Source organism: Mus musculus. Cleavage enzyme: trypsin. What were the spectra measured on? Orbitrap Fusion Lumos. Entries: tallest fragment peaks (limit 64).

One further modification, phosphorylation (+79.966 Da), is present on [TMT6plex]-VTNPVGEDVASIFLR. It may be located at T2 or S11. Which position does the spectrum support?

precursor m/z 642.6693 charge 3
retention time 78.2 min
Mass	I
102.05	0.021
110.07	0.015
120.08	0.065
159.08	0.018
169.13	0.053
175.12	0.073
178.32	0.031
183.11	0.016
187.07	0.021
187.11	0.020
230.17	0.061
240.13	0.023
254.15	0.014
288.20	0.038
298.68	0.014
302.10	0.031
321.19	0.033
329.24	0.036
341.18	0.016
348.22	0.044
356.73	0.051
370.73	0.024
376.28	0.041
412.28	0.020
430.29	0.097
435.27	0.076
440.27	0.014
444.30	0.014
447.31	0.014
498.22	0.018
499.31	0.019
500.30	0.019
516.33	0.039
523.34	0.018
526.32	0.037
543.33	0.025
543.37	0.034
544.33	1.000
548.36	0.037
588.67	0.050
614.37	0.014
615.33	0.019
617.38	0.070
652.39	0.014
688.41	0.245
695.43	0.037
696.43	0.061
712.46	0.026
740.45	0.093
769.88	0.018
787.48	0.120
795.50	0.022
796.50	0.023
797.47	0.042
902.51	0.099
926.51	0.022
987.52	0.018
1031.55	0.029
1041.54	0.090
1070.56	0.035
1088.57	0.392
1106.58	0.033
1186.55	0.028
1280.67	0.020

Agreement with b_2 at 430.29, b_3 at 544.33 and b_5 at 740.45 is found for S11 but not for T2. The location is S11: [TMT6plex]-VTNPVGEDVAS[Phospho]IFLR.

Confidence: high, 99%
Fragment annotation: 102.05 imm. E, 120.08 imm. F, 159.08 int GE-CO, 175.12 y_1, 187.07 int GE, 230.17 intact tag, 254.15 int PVG, 288.20 y_2, 302.10 int GED, 329.24 b_1, 412.28 b_2-H2O, 430.29 b_2, 435.27 y_3, 498.22 int PVGED, 516.33 a_3, 526.32 b_3-H2O, 544.33 b_3, 548.36 y_4, 617.38 y_5-H3PO4, 688.41 y_6-H3PO4, 712.46 a_5, 740.45 b_5, 787.48 y_7-H3PO4, 797.47 b_6, 902.51 y_8-H3PO4, 926.51 b_7, 1031.55 y_9-H3PO4, 1041.54 b_8, 1088.57 y_10-H3PO4, 1186.55 y_10, 1280.67 b_11-H3PO4